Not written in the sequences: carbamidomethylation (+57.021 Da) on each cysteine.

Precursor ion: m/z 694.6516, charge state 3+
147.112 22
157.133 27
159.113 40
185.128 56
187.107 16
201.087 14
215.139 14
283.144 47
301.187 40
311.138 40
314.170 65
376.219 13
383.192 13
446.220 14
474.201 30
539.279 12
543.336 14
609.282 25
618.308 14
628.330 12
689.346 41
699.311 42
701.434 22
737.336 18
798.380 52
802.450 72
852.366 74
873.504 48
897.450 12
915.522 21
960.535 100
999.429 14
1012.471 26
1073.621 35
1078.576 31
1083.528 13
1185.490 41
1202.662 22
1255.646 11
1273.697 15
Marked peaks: {"147.112": "y1 +K", "376.219": "y3 +TQ", "539.279": "y4 +Y", "699.311": "y5 +C", "798.380": "y6 +V", "897.450": "y7 +V", "1012.471": "y8 +D", "1083.528": "y9 +A", "446.220": "b4", "609.282": "b5 +Y", "737.336": "b6 +Q", "852.366": "b7 +D", "999.429": "b8 +F", "1185.490": "b10 +AD", "474.201": "int DVVC"}
Putative peptide: RTMGYQDFADVVCYTQK
Assignment confidence: 0.99
Mods: only the fixed ones; Molecular formula: C90H136N24O29S2; Share of listed intensity explained: 33%; Bond coverage: 12 of 16; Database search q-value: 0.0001; Protein match: Complement factor I (CFI, P05156); Protein's organism: Homo sapiens; Order not fixed by the main ion series: R1-G4, T15-Q16
Another precursor seems to contribute: IAELSATAQEIIK/2 at m/z 693.90, with b2 185.128, b3 314.170, y8 873.504, y9 960.535, y10 1073.621, y11 1202.662, y12 1273.697

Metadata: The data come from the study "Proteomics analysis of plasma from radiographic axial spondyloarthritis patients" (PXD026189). Origin (species): Homo sapiens. Plasma depleted of six abundant proteins (Hu6 affinity cartridge), short SDS-PAGE migration, single band excised, trypsin digestion, label-free LC-MS/MS on Q Exactive HF. Sample details: material: depleted plasma; treatment: adalimumab; clinical group: axial spondyloarthritis, non-responder. Proteolytic enzyme: trypsin. Recorded on Q Exactive HF.